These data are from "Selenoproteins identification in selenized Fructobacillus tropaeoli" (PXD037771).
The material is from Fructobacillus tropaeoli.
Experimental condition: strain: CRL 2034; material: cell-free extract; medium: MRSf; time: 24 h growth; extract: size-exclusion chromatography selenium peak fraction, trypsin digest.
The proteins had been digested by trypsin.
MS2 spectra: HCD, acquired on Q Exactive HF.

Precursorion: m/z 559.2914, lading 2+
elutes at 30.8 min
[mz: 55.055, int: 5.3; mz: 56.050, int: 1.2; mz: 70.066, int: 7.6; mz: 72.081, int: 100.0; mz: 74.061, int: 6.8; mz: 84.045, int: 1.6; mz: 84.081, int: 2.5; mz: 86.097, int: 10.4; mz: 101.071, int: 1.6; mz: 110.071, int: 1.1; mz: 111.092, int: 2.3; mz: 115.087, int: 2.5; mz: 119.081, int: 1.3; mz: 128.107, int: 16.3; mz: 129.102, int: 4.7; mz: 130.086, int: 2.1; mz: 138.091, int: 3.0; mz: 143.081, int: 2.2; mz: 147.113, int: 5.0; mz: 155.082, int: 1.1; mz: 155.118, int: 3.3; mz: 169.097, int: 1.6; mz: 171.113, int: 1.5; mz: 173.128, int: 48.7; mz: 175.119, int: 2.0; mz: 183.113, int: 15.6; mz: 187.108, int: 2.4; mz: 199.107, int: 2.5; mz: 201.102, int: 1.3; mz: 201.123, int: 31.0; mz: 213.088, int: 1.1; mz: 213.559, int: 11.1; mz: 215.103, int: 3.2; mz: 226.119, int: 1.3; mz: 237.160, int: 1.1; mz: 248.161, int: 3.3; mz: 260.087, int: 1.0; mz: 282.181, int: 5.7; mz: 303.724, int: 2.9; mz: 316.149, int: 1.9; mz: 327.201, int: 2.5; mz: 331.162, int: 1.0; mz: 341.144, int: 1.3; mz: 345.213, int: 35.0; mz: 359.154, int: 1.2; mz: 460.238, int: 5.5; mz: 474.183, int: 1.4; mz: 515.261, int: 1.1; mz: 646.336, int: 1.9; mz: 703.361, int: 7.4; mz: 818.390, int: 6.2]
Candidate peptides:
* VTVDGSVDPTK [almost certain]
PTMs: none | Formula: C47H80N12O19 | Matched intensity: 80% | Bond coverage: 8 of 10 | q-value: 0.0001 | Taxon: Fructobacillus tropaeoli
Marked peaks:
| m/z | ion |
|---|---|
| 147.11 | y1 +K |
| 248.16 | y2 +T |
| 345.21 | y3 +P |
| 460.24 | y4 +D |
| 646.34 | y6 +SV |
| 703.36 | y7 +G |
| 818.39 | y8 +D |
| 201.12 | b2 +VT |
| 129.10 | y1-H2O |
| 130.09 | y1-NH3 |
| 327.20 | y3-H2O |
| 183.11 | b2-H2O |
| 282.18 | b3-H2O |
| 173.13 | a2 |
| 169.10 | internal SV-H2O |
| 171.11 | internal PT-CO |
| 187.11 | internal SV |
| 199.11 | internal PT |
| 213.09 | internal DP |
| 215.10 | internal VD |
| 260.09 | internal DGS |
| 316.15 | internal TVD |
| 359.15 | internal VDGS |
| 70.07 | immonium P |
| 72.08 | immonium V |
| 74.06 | immonium T |
| 84.08 | immonium K-NH3 |